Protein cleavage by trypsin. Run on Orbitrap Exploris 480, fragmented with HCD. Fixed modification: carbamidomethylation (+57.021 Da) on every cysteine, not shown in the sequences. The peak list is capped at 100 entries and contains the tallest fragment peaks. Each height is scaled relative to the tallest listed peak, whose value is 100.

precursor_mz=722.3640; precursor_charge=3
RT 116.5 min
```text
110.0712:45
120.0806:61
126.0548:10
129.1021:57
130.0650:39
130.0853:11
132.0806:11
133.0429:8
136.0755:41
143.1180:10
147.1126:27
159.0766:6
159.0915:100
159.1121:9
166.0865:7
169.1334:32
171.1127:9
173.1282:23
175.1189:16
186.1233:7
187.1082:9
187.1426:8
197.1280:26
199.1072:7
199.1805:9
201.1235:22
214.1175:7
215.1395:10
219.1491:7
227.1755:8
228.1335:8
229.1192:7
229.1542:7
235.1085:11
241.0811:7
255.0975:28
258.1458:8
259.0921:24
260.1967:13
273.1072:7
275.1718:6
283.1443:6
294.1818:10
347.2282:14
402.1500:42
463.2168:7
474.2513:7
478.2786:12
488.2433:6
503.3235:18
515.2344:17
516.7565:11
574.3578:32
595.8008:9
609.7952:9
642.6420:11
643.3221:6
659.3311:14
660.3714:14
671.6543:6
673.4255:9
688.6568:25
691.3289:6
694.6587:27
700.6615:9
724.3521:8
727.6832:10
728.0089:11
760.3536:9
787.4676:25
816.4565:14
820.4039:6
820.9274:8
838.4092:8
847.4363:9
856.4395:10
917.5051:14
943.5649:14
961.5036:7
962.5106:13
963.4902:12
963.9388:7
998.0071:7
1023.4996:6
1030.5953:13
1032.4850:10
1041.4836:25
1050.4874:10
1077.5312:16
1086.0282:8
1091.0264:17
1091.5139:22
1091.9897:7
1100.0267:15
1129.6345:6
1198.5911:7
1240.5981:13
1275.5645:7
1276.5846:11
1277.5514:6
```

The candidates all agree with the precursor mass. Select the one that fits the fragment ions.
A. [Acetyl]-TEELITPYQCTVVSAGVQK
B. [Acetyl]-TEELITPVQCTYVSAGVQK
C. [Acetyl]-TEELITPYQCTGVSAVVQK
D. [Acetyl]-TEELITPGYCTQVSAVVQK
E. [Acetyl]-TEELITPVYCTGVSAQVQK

The peptide is [Acetyl]-TEELITPVYCTGVSAQVQK (E).

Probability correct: 99%
Assignments: y_1 (147.1126); y_2 (275.1718); y_6 (660.3714); y_8 (816.4565); y_9 (917.5051); y_10 (1077.5312); y_11 (1240.5981); b_2 (273.1072); b_3 (402.1500); b_4 (515.2344); y_1-H2O (129.1021); y_1-NH3 (130.0853); y_2-NH3 (258.1458); b_2-H2O (255.0975); immonium C(cam) (133.0429); immonium Y (136.0755)
Another precursor seems to contribute: LGVHALSCHGWVLGEHGDSSVPVWSGVNVAGVSLK (5+, m/z 722.97): b_2 (171.1127); y_2 (260.1967); y_3 (347.2282); b_5 (478.2786); y_6 (574.3578); y_7 (673.4255); y_8 (787.4676); y_11 (1030.5953)